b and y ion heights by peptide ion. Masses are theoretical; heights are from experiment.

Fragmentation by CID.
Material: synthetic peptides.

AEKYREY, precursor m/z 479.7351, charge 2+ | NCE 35
(182.081, 2) [y1]
(201.087, 9) [b2]
(311.124, 2) [y2]
(329.182, 3) [b3]
(379.695, 100) [y5^2]
(389.198, 20) [b6^2]
(444.217, 11) [y6^2]
(467.225, 13) [y3]
(492.245, 5) [b4]
(630.288, 72) [y4]
(648.346, 4) [b5]
(758.383, 35) [y5]
(777.389, 3) [b6]
(887.426, 1) [y6]

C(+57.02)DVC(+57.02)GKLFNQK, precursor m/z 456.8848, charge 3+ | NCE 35
(147.113, 4) [y1]
(268.645, 4) [y4^2]
(275.171, 2) [y2]
(276.065, 18) [b2]
(325.187, 14) [y5^2]
(360.644, 5) [b6^2]
(375.133, 16) [b3]
(389.214, 20) [y3]
(417.186, 4) [b7^2]
(417.745, 45) [y7^2]
(490.720, 3) [b8^2]
(497.761, 61) [y8^2]
(535.164, 5) [b4]
(536.283, 41) [y4]
(547.295, 100) [y9^2]
(547.742, 63) [b9^2]
(592.185, 7) [b5]
(604.808, 72) [y10^2]
(611.771, 6) [b10^2]
(649.367, 26) [y5]
(720.280, 8) [b6]
(833.364, 2) [b7]
(834.483, 4) [y7]

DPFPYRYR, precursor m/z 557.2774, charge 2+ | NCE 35
(377.703, 3) [y5^2]
(451.238, 3) [y6^2]
(499.764, 100) [y7^2]
(754.399, 2) [y5]

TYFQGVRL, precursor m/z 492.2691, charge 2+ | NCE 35
(265.118, 49) [b2]
(288.203, 28) [y2]
(360.214, 22) [y6^2]
(387.271, 5) [y3]
(412.187, 13) [b3]
(426.722, 32) [b7^2]
(441.745, 3) [y7^2]
(444.293, 46) [y4]
(540.245, 9) [b4]
(572.352, 40) [y5]
(597.267, 2) [b5]
(696.335, 10) [b6]
(719.420, 100) [y6]
(852.436, 3) [b7]

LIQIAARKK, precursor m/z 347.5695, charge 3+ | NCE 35
(147.113, 1) [y1]
(227.175, 15) [b2]
(407.767, 100) [y7^2]
(464.309, 12) [y8^2]

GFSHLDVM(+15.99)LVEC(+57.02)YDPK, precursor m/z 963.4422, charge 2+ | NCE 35
(359.193, 1) [y3]
(429.188, 7) [b4]
(508.747, 2) [b9^2]
(522.256, 7) [y4]
(542.272, 17) [b5]
(585.762, 1) [y9^2]
(657.299, 19) [b6]
(682.286, 18) [y5]
(692.810, 4) [y11^2]
(749.352, 3) [y12^2]
(756.367, 24) [b7]
(784.350, 3) [b13^2]
(811.329, 30) [y6]
(817.881, 26) [y13^2]
(841.863, 8) [b14^2]
(861.397, 22) [y14^2]
(890.389, 9) [b15^2]
(903.403, 12) [b8]
(910.398, 24) [y7]
(934.932, 7) [y15^2]
(1016.487, 12) [b9]
(1023.482, 12) [y8]
(1115.555, 24) [b10]
(1170.517, 20) [y9]
(1244.598, 15) [b11]
(1269.585, 17) [y10]
(1384.612, 42) [y11]
(1404.629, 9) [b12]
(1497.696, 19) [y12]
(1567.692, 7) [b13]
(1682.719, 100) [b14]
(1779.772, 2) [b15]

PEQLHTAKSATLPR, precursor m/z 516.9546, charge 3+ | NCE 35
(175.119, 6) [y1]
(227.103, 16) [b2]
(243.655, 5) [y4^2]
(272.172, 7) [y2]
(303.156, 7) [b5^2]
(322.690, 1) [y6^2]
(353.680, 12) [b6^2]
(355.161, 16) [b3]
(385.256, 6) [y3]
(386.737, 10) [y7^2]
(389.198, 12) [b7^2]
(422.256, 6) [y8^2]
(453.246, 65) [b8^2]
(468.245, 9) [b4]
(472.780, 25) [y9^2]
(486.303, 32) [y4]
(496.762, 19) [b9^2]
(532.280, 32) [b10^2]
(541.309, 16) [y10^2]
(557.341, 29) [y5]
(582.804, 4) [b11^2]
(597.851, 22) [y11^2]
(605.304, 12) [b5]
(639.346, 9) [b12^2]
(644.373, 100) [y6]
(661.881, 98) [y12^2]
(687.872, 8) [b13^2]
(706.352, 3) [b6]
(726.402, 53) [y13^2]
(772.468, 23) [y7]
(777.389, 17) [b7]
(843.505, 6) [y8]
(905.484, 3) [b8]
(944.552, 4) [y9]